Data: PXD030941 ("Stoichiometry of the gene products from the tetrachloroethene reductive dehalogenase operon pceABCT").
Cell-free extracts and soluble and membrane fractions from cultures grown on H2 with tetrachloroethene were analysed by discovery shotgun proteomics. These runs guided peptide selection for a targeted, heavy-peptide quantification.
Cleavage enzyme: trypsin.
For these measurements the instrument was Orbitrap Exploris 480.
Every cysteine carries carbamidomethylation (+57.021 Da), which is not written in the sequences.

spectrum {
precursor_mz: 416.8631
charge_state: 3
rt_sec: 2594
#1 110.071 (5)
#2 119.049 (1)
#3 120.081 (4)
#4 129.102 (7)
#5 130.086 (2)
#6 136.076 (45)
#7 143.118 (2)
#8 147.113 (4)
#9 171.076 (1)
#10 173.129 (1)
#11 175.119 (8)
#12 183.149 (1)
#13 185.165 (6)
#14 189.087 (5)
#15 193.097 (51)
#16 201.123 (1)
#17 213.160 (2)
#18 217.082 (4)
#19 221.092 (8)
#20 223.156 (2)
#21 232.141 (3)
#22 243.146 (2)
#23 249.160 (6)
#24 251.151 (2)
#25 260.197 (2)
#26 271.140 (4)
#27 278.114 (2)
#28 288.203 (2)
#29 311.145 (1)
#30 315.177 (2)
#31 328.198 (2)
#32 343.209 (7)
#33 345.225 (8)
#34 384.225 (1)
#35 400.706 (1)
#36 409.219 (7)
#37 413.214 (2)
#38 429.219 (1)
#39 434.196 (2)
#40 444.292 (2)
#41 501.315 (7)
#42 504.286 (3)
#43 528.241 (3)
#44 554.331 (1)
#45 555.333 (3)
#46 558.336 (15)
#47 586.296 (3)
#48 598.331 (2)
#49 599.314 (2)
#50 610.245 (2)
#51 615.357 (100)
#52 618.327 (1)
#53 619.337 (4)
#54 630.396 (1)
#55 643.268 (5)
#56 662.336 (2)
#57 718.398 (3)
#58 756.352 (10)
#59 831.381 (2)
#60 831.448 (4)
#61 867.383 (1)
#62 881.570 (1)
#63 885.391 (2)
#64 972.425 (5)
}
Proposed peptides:
  YLSELDDHEK (secure)
Modifications: none | Explained intensity: 25% | Bonds covered: 7 of 9 | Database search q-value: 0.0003
Ions assigned:
110.071  Imm-H
129.102  y(1)-H2O
130.086  y(1)-NH3
136.076  Imm-Y
147.113  y(1)
249.160  a(2)
413.214  y(3)
434.196  y(7)-H2O++
528.241  y(4)
643.268  y(5)
756.352  y(6)
867.383  y(7)-H2O
885.391  y(7)
972.425  y(8)